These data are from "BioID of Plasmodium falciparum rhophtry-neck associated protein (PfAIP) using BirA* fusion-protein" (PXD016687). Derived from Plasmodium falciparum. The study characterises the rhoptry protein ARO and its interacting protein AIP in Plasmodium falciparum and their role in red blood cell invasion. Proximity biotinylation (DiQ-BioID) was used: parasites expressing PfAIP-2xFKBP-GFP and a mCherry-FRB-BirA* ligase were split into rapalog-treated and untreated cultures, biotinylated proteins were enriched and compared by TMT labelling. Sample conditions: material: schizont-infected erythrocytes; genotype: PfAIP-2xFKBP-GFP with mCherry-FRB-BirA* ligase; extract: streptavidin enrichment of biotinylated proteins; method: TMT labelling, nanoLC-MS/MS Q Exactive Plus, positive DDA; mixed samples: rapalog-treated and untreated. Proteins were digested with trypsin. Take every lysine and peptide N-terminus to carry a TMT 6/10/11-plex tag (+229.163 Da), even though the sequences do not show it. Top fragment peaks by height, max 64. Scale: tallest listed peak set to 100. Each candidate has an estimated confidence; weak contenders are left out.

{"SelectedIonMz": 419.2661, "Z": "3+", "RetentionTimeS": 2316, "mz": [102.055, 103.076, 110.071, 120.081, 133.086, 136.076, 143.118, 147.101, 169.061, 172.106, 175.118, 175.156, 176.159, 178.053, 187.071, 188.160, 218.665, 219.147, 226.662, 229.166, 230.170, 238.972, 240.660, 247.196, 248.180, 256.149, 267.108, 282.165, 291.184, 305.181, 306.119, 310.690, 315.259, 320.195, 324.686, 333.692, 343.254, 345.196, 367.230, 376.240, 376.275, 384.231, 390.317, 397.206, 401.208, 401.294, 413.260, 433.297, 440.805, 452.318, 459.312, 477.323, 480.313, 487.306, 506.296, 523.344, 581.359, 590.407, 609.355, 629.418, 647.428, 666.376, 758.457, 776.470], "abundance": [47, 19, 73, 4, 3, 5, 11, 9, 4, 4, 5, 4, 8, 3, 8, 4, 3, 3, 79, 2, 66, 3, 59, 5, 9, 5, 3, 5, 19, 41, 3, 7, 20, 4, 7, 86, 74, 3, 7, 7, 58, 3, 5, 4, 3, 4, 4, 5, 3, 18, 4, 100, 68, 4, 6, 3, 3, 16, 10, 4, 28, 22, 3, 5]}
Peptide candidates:
1. LHEGLTK - 75%
2. HLEGLTK - 15%
3. IHEGLTK - 10%
Peak labels (top candidate):
- 376.275: y1
- 477.323: y2
- 590.407: y3
- 647.428: y4
- 776.470: y5
- 343.254: b1
- 480.313: b2
- 240.660: b2^2+
- 609.355: b3
- 305.181: b3^2+
- 666.376: b4
- 333.692: b4^2+
- 459.312: y2-H2O
- 629.418: y4-H2O
- 758.457: y5-H2O
- 324.686: b4-H2O^2+
- 315.259: a1
- 452.318: a2
- 581.359: a3
- 413.260: p-H2O^3+
- 169.061: int(EG-H2O)
- 187.071: int(EG)
- 267.108: int(HE)
- 102.055: imm(E)
- 110.071: imm(H)
- 230.170: whole tag